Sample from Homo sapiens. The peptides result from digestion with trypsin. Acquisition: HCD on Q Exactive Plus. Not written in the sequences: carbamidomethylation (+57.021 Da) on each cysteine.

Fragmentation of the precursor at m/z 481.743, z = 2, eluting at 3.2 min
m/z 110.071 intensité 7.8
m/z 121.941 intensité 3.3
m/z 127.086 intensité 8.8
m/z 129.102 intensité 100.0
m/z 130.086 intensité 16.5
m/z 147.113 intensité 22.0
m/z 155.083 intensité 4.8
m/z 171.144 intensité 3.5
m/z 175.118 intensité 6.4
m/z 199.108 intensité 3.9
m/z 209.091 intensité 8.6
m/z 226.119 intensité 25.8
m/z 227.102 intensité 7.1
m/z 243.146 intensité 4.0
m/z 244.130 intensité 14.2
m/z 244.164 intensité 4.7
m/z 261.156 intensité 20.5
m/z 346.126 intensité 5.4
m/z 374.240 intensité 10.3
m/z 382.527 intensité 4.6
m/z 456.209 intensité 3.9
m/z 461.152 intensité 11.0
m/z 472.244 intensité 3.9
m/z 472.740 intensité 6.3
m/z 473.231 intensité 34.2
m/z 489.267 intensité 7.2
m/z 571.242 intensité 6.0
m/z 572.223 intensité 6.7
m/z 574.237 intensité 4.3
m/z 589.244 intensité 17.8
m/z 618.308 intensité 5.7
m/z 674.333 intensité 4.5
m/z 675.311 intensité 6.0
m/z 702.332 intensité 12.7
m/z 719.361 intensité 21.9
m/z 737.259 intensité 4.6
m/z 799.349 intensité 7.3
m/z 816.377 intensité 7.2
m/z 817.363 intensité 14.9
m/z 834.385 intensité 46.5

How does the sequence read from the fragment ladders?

With m/z 481.743 and charge 2+, the precursor has a neutral mass of 961.471 Da.

Stepping through the y ions from the C-terminus, beginning from water plus a proton (19.018):
y1 147.113: +128.095 = K
y2 261.156: +114.043 = N
y3 374.240: +113.084 = L/I
y4 489.267: +115.027 = D
y5 618.308: +129.041 = E
y6 719.361: +101.053 = T
y7 834.385: +115.024 = D
Gap from the last y ion to MH+: 128.09 = K

The b series goes from the N-terminus, and its starting value is a proton (1.007):
b2 244.130: +243.123 = a gap (could be D + K, or R + S, in either order)
b 589.244: +345.114 = an open gap
b 702.332: +113.088 = L/I
b 816.377: +114.045 = N
MH+ - H2O - last b ion: 128.09 = K

The peptide KDTEDINK is the match, with a theoretical mass of 961.472 Da. These steps cannot tell L from I.

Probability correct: 99%
Fragment annotation: 129.10 y(1)-H2O | 130.09 y(1)-NH3 | 147.11 y(1) | 226.12 b(2)-H2O | 227.10 b(2)-NH3 | 243.15 y(2)-H2O | 244.13 b(2) | 261.16 y(2) | 346.13 internal DTE | 374.24 y(3) | 456.21 b(4)-H2O | 461.15 internal DTED | 472.24 y(4)-NH3 | 472.74 prec-H2O^2 | 473.23 prec-NH3^2 | 489.27 y(4) | 571.24 b(5)-H2O | 572.22 b(5)-NH3 | 589.24 b(5) | 618.31 y(5) | 674.33 a(6) | 702.33 b(6) | 719.36 y(6) | 799.35 b(7)-NH3 | 816.38 b(7) | 817.36 y(7)-NH3 | 834.39 y(7)